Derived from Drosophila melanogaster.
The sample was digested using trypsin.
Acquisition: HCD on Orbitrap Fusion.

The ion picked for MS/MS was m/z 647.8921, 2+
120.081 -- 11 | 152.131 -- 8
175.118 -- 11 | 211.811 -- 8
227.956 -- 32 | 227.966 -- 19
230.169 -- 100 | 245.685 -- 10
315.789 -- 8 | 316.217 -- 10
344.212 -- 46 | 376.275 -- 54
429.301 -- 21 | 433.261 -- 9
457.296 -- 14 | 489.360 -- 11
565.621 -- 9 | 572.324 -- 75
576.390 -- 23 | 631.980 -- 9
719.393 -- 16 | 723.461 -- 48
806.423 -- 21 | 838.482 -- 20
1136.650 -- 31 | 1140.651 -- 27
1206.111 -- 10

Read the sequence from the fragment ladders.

Precursor neutral mass is 1293.770 Da (m/z 647.8921, charge state 2+).

y series read C-terminus first; origin at water plus a proton (19.018):
y1 376.275: +357.257 = K(+229.16)
y2 489.360: +113.085 = L/I
y3 576.390: +87.030 = S
y4 723.461: +147.071 = F
y5 838.482: +115.021 = D
Intact peptide (MH+) less the final y ion: 456.29 = a mass that would fit A + R, or L/I + N, or Q + V, after taking off the terminal +229.16

b ions, from the N-terminus, starting at a proton (1.007):
b1 344.212: +343.205 = N with the terminal +229.16
b2 457.296: +113.084 = L/I
b3 572.324: +115.028 = D
b4 719.393: +147.069 = F
b5 806.423: +87.030 = S
Going from the last b ion to the whole peptide (MH+ minus water): 470.34 = a mass that would fit K(+229.16) + L/I

So the match is [+229.1629]-NIDFSLK[+229.1629], and its mass works out to 1293.770 Da. The ladders do not distinguish L from I.

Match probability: 99%
Fragment ions:
120.08 immonium F
230.17 cleaved tag
316.22 a1
344.21 b1
376.28 y1
429.30 a2
457.30 b2
489.36 y2
572.32 b3
576.39 y3
719.39 b4
723.46 y4
806.42 b5
838.48 y5